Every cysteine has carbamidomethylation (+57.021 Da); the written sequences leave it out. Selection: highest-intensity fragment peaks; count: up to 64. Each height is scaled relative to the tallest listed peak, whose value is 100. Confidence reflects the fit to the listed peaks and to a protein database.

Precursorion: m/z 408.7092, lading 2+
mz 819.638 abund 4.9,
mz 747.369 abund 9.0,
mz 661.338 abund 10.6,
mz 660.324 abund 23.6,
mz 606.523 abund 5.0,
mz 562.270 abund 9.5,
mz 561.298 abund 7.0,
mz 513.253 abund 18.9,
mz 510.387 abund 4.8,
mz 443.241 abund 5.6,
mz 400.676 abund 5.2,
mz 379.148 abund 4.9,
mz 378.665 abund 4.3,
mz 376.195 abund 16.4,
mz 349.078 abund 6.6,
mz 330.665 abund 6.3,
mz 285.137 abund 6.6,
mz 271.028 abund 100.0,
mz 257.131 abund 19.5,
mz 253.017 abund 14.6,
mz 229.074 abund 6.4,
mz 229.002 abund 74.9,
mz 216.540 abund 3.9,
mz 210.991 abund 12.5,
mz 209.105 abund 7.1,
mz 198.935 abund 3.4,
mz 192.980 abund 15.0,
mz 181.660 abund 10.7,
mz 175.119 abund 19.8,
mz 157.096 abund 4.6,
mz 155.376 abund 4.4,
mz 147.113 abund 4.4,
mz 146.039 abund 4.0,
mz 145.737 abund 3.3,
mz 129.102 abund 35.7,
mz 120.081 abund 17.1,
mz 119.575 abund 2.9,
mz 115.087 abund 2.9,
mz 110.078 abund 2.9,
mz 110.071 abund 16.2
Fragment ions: 110.07 immonium H, 120.08 immonium F, 129.10 a2, 157.10 b2, 175.12 y1, 257.13 y4^2, 330.67 y5^2, 376.20 y3, 513.25 y4, 660.32 y5
Best candidate: GVFHNSR (fairly high)
Monoisotopic mass: 815.4038 Da
Mass error: +0.0 ppm
Share of listed intensity explained: 33%
Backbone bonds with an ion: 4 of 6
Protein: Esterase Rv0045c (Rv0045c, I6XU97)
Location: 200-206
Taxon: Mycobacterium tuberculosis
Order taken from the database: G1-V2, N5-S6

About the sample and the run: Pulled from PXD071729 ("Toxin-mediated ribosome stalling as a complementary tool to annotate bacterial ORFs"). Sample: Mycobacterium tuberculosis H37Rv. Enzymatic digestion was performed using trypsin. The instrument in this experiment was Orbitrap Eclipse.